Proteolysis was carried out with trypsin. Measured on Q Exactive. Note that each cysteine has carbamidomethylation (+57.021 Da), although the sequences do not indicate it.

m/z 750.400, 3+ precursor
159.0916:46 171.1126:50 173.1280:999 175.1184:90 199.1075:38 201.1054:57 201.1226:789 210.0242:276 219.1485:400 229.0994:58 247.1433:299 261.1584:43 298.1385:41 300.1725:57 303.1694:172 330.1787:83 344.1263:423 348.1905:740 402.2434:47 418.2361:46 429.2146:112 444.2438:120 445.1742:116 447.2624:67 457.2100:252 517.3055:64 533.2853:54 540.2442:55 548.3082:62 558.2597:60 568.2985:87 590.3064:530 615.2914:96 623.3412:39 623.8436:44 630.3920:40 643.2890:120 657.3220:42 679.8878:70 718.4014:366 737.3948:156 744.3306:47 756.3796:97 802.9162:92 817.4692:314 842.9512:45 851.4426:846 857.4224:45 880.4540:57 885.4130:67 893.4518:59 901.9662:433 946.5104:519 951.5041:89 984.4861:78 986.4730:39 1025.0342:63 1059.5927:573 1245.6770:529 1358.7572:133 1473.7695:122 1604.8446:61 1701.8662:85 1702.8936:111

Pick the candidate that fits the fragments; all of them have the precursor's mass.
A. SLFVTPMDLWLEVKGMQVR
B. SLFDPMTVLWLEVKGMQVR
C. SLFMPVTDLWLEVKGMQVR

It is A, SLFVTPMDLWLEVKGMQVR. Series b and y, matched ions: 23 for A, 16 for B and 18 for C.

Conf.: 0.99
Peak assignments: 159.09 = imm W, 171.11 = internal TP-CO, 173.13 = a2, 175.12 = y1, 199.11 = internal TP, 201.11 = internal PM-CO, 201.12 = b2, 219.15 = internal FV-CO, 229.10 = internal PM, 247.14 = internal FV, 261.16 = internal LF, 300.17 = internal LW, 330.18 = b3-H2O, 344.13 = internal PMD, 348.19 = b3, 402.24 = y3, 429.21 = internal WLE, 445.17 = internal TPMD, 447.26 = b4, 457.21 = internal PMDL, 533.29 = y4, 548.31 = b5, 590.31 = y5, 623.34 = y10++, 623.84 = y10++ 13C, 643.29 = internal PMDLW, 679.89 = y11++, 718.40 = y6, 737.39 = y12++, 802.92 = y13++, 817.47 = y7, 851.44 = y14++, 893.45 = y15-NH3++, 901.97 = y15++, 946.51 = y8, 951.50 = y16++, 1025.03 = y17++, 1059.59 = y9, 1245.68 = y10, 1358.76 = y11, 1701.87 = y14